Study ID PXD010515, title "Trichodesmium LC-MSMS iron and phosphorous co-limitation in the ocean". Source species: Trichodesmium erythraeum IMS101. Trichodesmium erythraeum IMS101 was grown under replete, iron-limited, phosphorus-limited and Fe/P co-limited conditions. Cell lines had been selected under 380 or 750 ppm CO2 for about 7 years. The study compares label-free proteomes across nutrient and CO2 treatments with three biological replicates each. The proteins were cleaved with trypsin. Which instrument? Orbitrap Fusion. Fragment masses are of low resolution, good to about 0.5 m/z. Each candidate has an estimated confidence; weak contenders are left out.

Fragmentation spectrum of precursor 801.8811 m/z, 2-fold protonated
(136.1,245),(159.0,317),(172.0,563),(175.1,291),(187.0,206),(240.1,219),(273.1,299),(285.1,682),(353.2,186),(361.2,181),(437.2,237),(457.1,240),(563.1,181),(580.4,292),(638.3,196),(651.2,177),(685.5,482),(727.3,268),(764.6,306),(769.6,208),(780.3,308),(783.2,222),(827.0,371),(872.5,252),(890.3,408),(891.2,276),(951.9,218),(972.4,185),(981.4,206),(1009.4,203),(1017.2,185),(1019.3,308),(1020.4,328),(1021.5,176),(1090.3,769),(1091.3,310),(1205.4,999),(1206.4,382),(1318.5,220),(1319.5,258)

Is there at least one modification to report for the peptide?
No, none to report.

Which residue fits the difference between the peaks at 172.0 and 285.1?
gap=113.1; residue=leucine or isoleucine (L/I); residue mass=113.1

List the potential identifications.
GNLIDAEYFNFSGR (prob. 0.99)

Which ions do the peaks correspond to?
136.1 (imm. Y), 172.0 (b2), 175.1 (y1), 285.1 (b3), 563.1 (y5-NH3), 580.4 (y5), 727.3 (y6), 890.3 (y7), 891.2 (y7 isotope), 1019.3 (y8), 1090.3 (y9), 1091.3 (y9 isotope), 1205.4 (y10), 1206.4 (y10 isotope), 1318.5 (y11)

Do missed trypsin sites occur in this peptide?
There are none.